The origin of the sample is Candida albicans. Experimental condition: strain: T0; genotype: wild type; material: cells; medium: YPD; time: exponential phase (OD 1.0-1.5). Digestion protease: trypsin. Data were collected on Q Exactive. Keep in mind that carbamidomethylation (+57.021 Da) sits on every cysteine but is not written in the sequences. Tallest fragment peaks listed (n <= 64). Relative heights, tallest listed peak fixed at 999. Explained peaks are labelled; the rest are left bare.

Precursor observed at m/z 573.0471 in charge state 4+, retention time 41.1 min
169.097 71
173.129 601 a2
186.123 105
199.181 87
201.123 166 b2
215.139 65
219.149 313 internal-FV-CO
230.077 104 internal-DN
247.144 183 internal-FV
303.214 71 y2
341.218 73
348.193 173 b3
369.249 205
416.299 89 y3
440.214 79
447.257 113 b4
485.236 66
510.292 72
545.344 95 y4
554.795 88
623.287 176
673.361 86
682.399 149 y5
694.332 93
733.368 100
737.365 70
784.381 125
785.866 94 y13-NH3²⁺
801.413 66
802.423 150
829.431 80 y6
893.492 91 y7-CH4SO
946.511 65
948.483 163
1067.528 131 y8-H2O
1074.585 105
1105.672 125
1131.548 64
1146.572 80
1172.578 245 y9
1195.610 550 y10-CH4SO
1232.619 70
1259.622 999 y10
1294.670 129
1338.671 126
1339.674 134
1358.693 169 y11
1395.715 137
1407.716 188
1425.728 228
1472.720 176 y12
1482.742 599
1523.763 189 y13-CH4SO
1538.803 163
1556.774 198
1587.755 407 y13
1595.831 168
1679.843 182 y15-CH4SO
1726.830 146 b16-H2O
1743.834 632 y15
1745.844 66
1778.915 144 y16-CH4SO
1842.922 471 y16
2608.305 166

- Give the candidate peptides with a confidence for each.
  SIFVVGVDNVSSQQM[Oxidation]HEIRK
Conf.: 99%
Probable co-eluting peptide: GHVSQNAAFQYYLSK, 3+, precursor 571.62. Ions: y4 510.29, b6 623.29, y6 801.41, y7 948.48